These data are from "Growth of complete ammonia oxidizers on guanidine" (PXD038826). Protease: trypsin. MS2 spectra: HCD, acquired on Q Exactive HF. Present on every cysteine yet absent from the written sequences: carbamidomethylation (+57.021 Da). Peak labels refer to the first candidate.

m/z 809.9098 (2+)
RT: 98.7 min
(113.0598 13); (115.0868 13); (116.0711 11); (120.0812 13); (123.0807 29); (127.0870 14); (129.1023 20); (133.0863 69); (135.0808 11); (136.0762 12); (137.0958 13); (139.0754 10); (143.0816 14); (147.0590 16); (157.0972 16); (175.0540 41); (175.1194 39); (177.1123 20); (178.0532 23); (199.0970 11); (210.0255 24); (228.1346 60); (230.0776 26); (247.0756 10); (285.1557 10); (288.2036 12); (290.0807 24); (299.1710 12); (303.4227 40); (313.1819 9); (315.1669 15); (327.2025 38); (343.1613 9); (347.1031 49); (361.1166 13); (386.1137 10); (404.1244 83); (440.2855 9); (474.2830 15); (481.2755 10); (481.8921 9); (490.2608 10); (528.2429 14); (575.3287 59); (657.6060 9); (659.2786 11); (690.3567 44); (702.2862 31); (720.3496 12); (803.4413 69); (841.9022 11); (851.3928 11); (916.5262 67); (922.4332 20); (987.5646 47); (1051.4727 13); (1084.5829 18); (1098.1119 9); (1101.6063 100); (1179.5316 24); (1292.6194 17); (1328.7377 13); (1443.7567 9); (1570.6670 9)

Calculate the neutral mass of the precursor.
The calculation (m/z − 1.00728) × 2 returns 1617.805 Da.

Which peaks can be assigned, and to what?
228.1346 -> b2+ | 175.1194 -> y1+ | 327.2025 -> b3+ | 1179.5316 -> y10+ | 129.1023 -> a1+ | 922.4332 -> y8+ | 1292.6194 -> y11+ | 157.0972 -> b1+ | 1051.4727 -> y9+ | 720.3496 -> y6+ | 851.3928 -> y7+ | 490.2608 -> y4+ | 440.2855 -> b4+

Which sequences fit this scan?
{"[Carbamyl]-LAVIQEAMETVESR": "very likely"}